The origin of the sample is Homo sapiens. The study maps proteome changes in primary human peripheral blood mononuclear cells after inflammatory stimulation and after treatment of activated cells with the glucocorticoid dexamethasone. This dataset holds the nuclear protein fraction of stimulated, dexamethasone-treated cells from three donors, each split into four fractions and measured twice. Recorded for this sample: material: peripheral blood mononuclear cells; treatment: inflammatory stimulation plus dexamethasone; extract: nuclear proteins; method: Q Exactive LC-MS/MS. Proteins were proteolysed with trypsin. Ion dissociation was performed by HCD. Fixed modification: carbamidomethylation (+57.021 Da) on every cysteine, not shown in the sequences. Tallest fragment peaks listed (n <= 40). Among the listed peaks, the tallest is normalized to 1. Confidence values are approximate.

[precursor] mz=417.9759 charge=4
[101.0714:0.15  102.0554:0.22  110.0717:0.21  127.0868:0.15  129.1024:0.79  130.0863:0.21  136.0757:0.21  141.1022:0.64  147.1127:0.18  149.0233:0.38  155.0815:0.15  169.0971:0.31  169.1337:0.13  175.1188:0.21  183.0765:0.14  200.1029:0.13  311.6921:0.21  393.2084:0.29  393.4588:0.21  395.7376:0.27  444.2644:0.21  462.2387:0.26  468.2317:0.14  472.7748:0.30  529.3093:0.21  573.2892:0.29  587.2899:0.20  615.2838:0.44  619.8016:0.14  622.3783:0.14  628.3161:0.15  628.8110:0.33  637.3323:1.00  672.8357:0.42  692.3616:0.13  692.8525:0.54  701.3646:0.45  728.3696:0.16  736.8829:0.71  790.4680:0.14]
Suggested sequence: VPAQSESVRRPWEK (0.90)
Modified residues: none
Elemental formula: C73H117N23O22
Precursor error: +0.1 ppm
Explained intensity: 50%
Protein: Vasodilator-stimulated phosphoprotein (VASP, P50552)
Location: 299-312
Organism: Homo sapiens
Measured neutral mass: 1667.874 Da
Explained peaks:
imm Q	101.0714
imm E	102.0554
y1-H2O	129.1024
y1-NH3	130.0863
y1	147.1127
a2	169.1337
y13++++	393.2084
y13++++ isotope	393.4588
y3	462.2387
y10-NH3++	628.8110
y10++	637.3323
y11-H2O++	692.3616
y11-NH3++	692.8525
y11++	701.3646
y12-NH3++	728.3696
y12++	736.8829